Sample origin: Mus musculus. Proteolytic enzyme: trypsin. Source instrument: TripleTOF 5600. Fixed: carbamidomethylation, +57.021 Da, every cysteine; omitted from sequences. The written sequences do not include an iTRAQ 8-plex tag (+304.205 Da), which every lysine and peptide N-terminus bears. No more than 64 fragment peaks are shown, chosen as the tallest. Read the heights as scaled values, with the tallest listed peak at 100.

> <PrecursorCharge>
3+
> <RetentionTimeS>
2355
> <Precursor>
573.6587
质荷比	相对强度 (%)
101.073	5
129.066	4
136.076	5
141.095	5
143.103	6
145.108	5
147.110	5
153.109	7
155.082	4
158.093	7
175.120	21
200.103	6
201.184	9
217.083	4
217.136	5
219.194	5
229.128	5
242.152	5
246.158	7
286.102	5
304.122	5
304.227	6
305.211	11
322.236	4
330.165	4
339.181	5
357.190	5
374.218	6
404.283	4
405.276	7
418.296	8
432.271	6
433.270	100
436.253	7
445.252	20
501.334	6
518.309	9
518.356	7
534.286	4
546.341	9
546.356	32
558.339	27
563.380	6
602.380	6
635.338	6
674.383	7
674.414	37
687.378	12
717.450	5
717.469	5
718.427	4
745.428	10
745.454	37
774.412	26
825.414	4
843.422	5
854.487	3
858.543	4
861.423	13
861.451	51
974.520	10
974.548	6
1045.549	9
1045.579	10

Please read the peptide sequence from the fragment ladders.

Precursor (3+) at m/z 573.6587: neutral mass 1717.954 Da.

y ladder, read from the C-terminal end, beginning with water plus a proton (19.018):
y1 175.120: +156.102 = R
y2 246.158: +71.038 = A
y3 374.218: +128.060 = Q
y4 445.252: +71.034 = A
y5 558.339: +113.087 = L/I
y6 687.378: +129.039 = E
y7 774.412: +87.034 = S
y8 861.451: +87.039 = S
y9 974.520: +113.069 = L/I
y10 1045.549: +71.029 = A
Last y ion to whole peptide (MH+): 673.41 = an unassigned stretch

b ions read from the N-terminal end; the starting point is a proton (1.007):
b1 433.270: +432.263 = Q with the terminal +304.21
b2 546.356: +113.086 = L/I
b3 674.414: +128.058 = Q
b4 745.454: +71.040 = A
b5 858.543: +113.089 = L/I

So the match is QLQALSSELAQAR, and its mass works out to 1717.963 Da. These steps cannot tell L from I.

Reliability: 99%
Ions assigned: {"b1": 433.270, "y8": 861.451, "b3": 674.414, "b4": 745.454, "b2": 546.356, "y5": 558.339, "y7": 774.412, "y1": 175.120, "y4": 445.252, "y6": 687.378, "cleaved tag": 305.211, "y9": 974.520, "y10": 1045.549, "y1-NH3": 158.093, "y2": 246.158, "a2": 518.356, "a1": 405.276, "y3": 374.218, "int QA": 200.103, "y12-NH3^2": 635.338, "y2-NH3": 229.128, "int LQ": 242.152, "y8-H2O": 843.422, "y3-NH3": 357.190, "int SEL": 330.165, "b5": 858.543, "int SE": 217.083}